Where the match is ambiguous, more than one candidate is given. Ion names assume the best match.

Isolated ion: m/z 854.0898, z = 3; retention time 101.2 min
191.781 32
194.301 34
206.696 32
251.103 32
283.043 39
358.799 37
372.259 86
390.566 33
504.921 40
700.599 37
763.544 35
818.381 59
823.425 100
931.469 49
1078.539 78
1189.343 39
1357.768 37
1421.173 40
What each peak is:
y3 +PKK: 372.26
y7: 818.38
y8 +L: 931.47
y9 +F: 1078.54
b8: 823.43
Plausible peptides:
- VPEAQLGQPNDYGLFLSDEDPKK (confidence 0.60)
- another sequence or form (confidence 0.40)

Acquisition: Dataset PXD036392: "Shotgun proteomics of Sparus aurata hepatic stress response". The sample analysed here came from Sparus aurata. Sample details: material: liver; trial: overcrowding; time: 54 days. The digest was prepared with trypsin. MS/MS acquired on Q Exactive.